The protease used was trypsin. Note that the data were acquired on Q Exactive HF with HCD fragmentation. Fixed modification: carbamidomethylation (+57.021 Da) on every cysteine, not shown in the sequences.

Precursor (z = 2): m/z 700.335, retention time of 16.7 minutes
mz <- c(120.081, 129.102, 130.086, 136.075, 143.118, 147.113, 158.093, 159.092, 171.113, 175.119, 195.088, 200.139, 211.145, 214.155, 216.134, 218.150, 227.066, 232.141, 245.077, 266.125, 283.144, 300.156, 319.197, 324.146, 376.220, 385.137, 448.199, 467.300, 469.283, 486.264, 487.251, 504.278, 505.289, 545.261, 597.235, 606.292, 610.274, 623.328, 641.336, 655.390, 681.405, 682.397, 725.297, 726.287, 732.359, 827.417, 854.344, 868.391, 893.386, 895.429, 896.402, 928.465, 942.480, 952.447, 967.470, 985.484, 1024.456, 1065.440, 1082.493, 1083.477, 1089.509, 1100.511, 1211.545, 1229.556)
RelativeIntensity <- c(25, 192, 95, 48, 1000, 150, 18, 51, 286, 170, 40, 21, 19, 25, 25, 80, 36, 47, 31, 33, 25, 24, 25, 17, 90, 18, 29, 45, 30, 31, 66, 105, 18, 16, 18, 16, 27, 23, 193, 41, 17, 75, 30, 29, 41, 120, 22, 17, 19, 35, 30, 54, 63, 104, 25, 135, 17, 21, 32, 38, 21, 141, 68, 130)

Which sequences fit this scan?
  GIEDGTWHQGTAK, 0.99

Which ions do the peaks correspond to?
143.118: a2
171.113: b2
641.336: y6
129.102: y1-H2O
147.113: y1
1100.511: y10
985.484: y9
1229.556: y11
827.417: y7
504.278: y5
130.086: y1-NH3
376.220: y4
218.150: y2
1211.545: y11-H2O
487.251: y5-NH3
928.465: y8
159.092: Imm-W
1083.477: y10-NH3
227.066: int ED-H2O
266.125: int HQ
1082.493: y10-H2O
486.264: y5-H2O
245.077: int ED
967.470: y9-H2O
319.197: y3
300.156: b3
623.328: y6-H2O
200.139: y2-H2O
324.146: int WH
1024.456: b9

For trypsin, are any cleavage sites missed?
None were missed.

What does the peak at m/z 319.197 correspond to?
The m/z 319.197 peak is y3, meaning the last 3 residues (TAK), charge 1+.